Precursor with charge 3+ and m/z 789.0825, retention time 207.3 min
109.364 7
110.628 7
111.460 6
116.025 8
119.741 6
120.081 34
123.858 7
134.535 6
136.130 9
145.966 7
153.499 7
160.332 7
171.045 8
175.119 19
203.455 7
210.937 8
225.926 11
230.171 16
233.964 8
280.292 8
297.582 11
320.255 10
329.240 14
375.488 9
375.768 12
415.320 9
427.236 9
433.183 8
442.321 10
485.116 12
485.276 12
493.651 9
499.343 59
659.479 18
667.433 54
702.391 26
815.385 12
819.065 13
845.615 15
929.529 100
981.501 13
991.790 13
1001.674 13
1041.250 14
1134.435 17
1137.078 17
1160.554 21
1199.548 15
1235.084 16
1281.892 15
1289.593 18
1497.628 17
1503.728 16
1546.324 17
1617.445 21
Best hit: [TMT6plex]-VLGPAFDLVDEVDM[Oxidation]PFSIR - probable
Monoisotopic mass: 2364.2238 Da | Error: +0.8 ppm | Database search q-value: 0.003 | Order not shown by the fragments: P4-A5, F6-D7, L8-I18
Marked peaks: 120.08 Imm-F; 175.12 y1; 230.17 intact tag; 329.24 b1; 442.32 b2; 499.34 b3; 667.43 b5; 702.39 y6-CH4SO; 929.53 b7; 1160.55 y10-CH4SO

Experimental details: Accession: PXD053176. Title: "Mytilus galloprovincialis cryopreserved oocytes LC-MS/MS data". This one is from Mytilus galloprovincialis. Sample details: material: oocytes; multiplexed conditions: seawater control, DMSO 1.5 M, ethylene glycol 1.5 M, each cryoprotectant with flash freezing or monitored slow freezing; fraction: 5. enzyme=trypsin. Instrument: LTQ Orbitrap Elite.